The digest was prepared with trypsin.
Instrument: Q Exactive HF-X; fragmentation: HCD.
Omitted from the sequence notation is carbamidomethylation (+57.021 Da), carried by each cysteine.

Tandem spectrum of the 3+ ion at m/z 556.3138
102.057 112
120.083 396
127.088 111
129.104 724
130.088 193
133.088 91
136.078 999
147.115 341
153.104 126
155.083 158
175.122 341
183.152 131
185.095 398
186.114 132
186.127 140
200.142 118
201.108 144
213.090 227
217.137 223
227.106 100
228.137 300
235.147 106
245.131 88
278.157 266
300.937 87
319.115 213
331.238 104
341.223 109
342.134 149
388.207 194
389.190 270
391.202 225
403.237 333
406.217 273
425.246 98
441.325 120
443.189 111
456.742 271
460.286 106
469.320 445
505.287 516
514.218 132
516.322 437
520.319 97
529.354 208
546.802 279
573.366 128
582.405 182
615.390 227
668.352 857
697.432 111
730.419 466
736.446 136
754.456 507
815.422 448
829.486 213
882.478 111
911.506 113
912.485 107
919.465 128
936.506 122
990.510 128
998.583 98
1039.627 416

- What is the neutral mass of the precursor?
  The value is 1665.920 Da, the product of (m/z − 1.00728) and 3.

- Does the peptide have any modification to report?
  No modification to report.

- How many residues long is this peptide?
  Residue count: 15.

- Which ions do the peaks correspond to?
  imm E (102.057), y1+ (175.122), a2+ (185.095), b2+ (213.090), b3+ (342.134), y3+ (403.237), internal PIVD (425.246), y4+ (516.322), y9++ (520.319), y5+ (615.390), y6+ (730.419), y7+ (829.486), y9+ (1039.627)

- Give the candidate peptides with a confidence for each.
  DPETGKPIVDVILDR - secure
Likely co-fragmented peptide: KLNILDGPFYVQMK (3+, m/z 555.97): y1+ (147.115), y2+ (278.157), y3+ (406.217), b4+ (469.320), y4+ (505.287), b5+ (582.405), y5+ (668.352), b6+ (697.432), b7+ (754.456), y6+ (815.422), b9+ (998.583)